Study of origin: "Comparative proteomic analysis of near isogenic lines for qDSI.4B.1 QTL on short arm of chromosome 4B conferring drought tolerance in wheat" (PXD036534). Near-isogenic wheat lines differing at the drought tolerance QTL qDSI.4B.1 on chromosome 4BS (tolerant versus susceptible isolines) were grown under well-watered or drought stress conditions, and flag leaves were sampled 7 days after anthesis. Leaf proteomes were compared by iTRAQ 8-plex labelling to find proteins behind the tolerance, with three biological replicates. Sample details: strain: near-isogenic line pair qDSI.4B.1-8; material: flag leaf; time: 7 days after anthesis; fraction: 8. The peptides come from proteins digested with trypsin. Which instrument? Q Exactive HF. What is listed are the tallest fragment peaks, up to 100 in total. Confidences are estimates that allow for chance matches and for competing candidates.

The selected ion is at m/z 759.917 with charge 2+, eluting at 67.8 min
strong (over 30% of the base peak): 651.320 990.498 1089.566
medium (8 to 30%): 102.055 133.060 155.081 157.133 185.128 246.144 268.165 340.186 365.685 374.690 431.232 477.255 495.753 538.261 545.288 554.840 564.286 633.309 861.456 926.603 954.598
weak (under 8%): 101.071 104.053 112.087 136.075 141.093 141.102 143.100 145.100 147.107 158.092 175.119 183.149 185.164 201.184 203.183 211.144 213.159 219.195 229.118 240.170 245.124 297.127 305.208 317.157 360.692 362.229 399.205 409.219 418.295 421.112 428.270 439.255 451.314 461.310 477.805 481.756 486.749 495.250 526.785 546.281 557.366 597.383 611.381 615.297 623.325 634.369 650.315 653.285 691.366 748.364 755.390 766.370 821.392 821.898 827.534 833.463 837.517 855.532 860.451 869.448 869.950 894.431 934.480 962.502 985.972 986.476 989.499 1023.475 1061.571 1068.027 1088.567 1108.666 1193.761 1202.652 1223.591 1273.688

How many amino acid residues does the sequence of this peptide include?
A total of 12 residues.

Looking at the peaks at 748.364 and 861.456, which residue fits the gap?
A residue mass of 113.084, that of leucine or isoleucine (L/I), matches the observed gap of 113.092.

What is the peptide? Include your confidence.
#1 (+304.21)-GDSSPLEVIAIN: very strong

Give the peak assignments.
b7 at 990.50, b8 at 1089.57, b4 at 651.32, b6 at 861.46, b4-H2O at 633.31, internal-PLE at 340.19, b2 at 477.26, y1 at 133.06, imm E at 102.06, y2 at 246.14, internal-IA-CO at 157.13, b3 at 564.29, internal-IA at 185.13, b9 at 1202.65, b10 at 1273.69, a7 at 962.50, y2-NH3 at 229.12, internal-VI at 213.16, internal-PL at 211.14, a4 at 623.33, b1 at 362.23, internal-PL-CO at 183.15, whole tag at 305.21, a6 at 833.46, a8 at 1061.57, internal-PLEV at 439.26, b5 at 748.36, b3-H2O at 546.28, internal-VI-CO at 185.16